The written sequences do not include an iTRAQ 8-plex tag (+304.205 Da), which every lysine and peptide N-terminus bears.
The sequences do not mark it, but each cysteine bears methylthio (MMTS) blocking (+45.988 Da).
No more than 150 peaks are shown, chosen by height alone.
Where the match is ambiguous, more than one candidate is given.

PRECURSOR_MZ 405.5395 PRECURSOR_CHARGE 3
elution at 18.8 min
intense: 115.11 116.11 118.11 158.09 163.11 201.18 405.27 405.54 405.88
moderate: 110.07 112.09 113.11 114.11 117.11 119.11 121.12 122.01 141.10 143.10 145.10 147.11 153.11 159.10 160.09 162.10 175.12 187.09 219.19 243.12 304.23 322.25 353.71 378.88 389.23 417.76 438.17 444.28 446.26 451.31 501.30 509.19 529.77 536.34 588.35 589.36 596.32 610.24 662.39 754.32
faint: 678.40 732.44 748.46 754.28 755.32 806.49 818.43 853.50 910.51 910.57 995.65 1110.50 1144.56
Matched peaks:
175.12  y1+
438.17  y4+
509.19  y5+
610.24  y6+
353.71  b4++
389.23  b5++
446.26  b7++
588.35  b3-NH3+
112.09  Imm-R-NH3
113.11  tag reporter
114.11  tag reporter
115.11  tag reporter
116.11  tag reporter
117.11  tag reporter
118.11  tag reporter
119.11  tag reporter
121.12  tag reporter
Peptide call: RGSTAGGCR, probability 99%
Precursor error: +0.3 ppm; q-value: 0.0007; Neutral mass: 1213.597 Da

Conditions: Origin (species): Homo sapiens. Recorded for this sample: strain: Calu-3; material: cells. The proteins were cleaved with trypsin. Spectrometer: TripleTOF 5600.